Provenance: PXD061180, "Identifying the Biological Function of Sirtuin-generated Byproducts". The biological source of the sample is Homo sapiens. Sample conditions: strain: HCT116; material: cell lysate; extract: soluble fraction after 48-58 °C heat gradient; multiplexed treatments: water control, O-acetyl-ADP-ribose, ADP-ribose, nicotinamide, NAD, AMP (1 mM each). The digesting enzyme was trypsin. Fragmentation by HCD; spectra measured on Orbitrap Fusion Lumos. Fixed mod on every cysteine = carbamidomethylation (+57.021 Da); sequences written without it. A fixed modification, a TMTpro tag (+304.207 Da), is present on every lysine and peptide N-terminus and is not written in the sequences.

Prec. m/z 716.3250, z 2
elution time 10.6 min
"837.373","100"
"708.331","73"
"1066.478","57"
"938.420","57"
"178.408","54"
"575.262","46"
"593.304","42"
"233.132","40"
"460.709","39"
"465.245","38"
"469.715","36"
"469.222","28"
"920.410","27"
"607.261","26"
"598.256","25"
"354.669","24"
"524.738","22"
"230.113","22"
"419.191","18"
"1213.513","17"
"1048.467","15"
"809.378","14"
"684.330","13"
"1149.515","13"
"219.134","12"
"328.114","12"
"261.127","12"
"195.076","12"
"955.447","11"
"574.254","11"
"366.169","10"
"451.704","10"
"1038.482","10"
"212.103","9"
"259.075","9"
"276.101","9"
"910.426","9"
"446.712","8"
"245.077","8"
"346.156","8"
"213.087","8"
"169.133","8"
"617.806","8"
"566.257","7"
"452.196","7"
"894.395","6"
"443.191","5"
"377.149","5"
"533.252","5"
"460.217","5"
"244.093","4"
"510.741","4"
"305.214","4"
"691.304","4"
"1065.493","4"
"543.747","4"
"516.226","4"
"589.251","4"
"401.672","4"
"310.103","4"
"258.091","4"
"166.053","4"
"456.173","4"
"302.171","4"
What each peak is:
y_2: 219.134
y_3: 366.169
b_1: 465.245
b_2: 593.304
b_3: 708.331
b_4: 837.373
b_5: 938.420
b_6: 1066.478
b_7: 1213.513
y_3-CH4SO: 302.171
b_3-NH3: 691.304
b_5-H2O: 920.410
b_6-H2O: 1048.467
b_7-CH4SO: 1149.515
a_4: 809.378
a_5: 910.426
a_6: 1038.482
prec-CH4SO++: 684.330
internal TQ-H2O: 212.103
internal TQ: 230.113
internal M(ox)I-CO: 233.132
internal QD: 244.093
internal DE: 245.077
internal M(ox)I: 261.127
internal QM(ox): 276.101
internal TQM(ox): 377.149
cleaved tag: 305.214
ID: CQDETQM(ox)IS (prob. 99%)
Chemical formula: C50[13C]7H95N13[15N]2O23S2
Calculated monoisotopic mass: 1430.6342 Da
Bonds covered: 7 of 8
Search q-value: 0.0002
Protein match: Epidermal growth factor receptor substrate 15-like 1 (EPS15L1, Q9UBC2)
Residues: 470-478
Observed mass: 1430.635 Da
Specificity: one end was not made by the enzyme